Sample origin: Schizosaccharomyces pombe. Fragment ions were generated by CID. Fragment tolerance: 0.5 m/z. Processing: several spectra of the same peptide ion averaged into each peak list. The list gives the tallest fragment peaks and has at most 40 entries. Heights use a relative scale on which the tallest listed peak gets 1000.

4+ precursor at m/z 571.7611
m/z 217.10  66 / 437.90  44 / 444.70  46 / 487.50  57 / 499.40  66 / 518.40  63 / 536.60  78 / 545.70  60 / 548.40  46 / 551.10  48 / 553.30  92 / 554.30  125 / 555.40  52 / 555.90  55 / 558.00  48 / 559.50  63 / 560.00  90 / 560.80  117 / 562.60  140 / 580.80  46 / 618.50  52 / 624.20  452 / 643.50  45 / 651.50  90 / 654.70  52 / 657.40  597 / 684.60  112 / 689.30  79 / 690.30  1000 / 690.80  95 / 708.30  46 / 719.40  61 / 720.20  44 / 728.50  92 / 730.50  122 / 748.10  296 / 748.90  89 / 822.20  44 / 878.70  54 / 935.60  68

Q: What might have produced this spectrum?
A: TDVVNNFGESSHAHDNAVNEK
Estimated confidence: 99%

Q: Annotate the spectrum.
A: b2 217.10; y17^3+ 624.20; b6 643.50; y18^3+ or y6-NH3 657.40; y19^3+ 690.30; y13^2+ 719.40; y20^3+ 728.50; y14^2+ 748.10; y16^2+ 878.70; y17^2+ 935.60